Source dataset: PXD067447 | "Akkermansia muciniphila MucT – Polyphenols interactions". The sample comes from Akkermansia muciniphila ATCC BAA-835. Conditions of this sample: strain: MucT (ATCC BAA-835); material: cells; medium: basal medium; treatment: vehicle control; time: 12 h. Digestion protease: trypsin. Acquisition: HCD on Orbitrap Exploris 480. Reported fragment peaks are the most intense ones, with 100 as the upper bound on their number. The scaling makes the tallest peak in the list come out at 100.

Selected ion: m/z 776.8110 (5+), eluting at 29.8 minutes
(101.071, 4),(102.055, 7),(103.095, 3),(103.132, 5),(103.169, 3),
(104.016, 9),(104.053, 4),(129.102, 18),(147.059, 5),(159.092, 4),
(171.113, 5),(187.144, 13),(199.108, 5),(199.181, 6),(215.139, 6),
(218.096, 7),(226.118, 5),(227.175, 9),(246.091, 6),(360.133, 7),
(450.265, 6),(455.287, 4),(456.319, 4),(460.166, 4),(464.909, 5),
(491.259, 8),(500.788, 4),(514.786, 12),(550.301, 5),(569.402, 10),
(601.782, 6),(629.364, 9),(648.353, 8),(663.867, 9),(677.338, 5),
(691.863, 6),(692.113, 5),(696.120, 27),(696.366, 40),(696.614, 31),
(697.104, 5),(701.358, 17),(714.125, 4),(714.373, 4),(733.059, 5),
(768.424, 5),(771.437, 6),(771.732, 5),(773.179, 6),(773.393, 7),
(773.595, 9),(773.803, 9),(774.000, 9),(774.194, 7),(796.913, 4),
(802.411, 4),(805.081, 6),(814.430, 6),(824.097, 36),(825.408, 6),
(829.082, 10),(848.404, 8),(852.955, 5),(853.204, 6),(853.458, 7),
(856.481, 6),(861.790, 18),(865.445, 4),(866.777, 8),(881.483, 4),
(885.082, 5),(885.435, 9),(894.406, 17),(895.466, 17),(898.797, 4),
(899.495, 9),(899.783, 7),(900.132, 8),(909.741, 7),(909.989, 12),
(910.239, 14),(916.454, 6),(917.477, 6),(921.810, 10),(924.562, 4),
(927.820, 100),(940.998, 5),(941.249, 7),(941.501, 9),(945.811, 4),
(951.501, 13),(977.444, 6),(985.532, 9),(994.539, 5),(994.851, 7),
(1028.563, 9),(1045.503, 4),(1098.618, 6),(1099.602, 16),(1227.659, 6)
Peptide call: TLKLLSDQEAPTLGTDAYRLTVTPQGAHLASGGREGR (confidence 90%)
PTMs: none | Elemental formula: C166H275N51O56 | Theoretical neutral mass: 3879.0239 Da | Precursor mass error: -1.4 ppm | Explained intensity: 33% | Cleavages seen: 13 of 36 | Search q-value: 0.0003 | Taxon: Akkermansia muciniphila | Observed mass: 3879.019 Da
What each peak is: 101.071 [immonium Q], 102.055 [immonium E], 187.144 [a2], 215.139 [b2], 450.265 [b8^2], 456.319 [b4], 460.166 [int. SDQE], 464.909 [y14^3], 514.786 [b9^2], 550.301 [b10^2], 569.402 [b5], 733.059 [y21^3], 796.913 [y16^2], 805.081 [y23^3], 824.097 [y24^3], 861.790 [y25^3], 895.466 [y26^3], 927.820 [y27^3], 951.501 [y28^3], 1028.563 [b9], 1099.602 [b10]
Likely co-fragmented peptide: LLVELENLPEAGKK [z=2] - 227.175 [b2], 455.287 [b4], 629.364 [y6], 985.532 [y9], 1098.618 [y10], 1227.659 [y11]